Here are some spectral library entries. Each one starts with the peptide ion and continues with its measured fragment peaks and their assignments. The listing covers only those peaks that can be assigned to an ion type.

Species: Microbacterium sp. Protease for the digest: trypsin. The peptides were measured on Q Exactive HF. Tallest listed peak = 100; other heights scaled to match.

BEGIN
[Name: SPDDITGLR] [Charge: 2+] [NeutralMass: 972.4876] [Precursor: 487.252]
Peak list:
* 70.066 93 [immonium P]
* 86.097 31 [immonium L/I]
* 157.097 76 [a(2)]
* 175.119 38 [y(1)]
* 185.092 45 [b(2)]
* 213.087 28 [int(PD)]
* 300.120 14 [b(3)]
* 328.114 18 [int(PDD)]
* 345.225 18 [y(3)]
* 415.144 38 [b(4)]
* 443.735 30 [y(8)²⁺]
* 446.274 75 [y(4)]
* 559.357 43 [y(5)]
* 674.386 51 [y(6)]
* 789.406 100 [y(7)]
END
Probability correct: 99%

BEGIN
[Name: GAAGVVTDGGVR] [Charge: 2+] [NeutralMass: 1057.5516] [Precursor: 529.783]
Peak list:
* 129.066 19 [b(2)]
* 175.119 68 [y(1)]
* 257.124 21 [b(4)]
* 388.230 24 [y(4)]
* 703.372 100 [y(7)]
END
Probability correct: 99%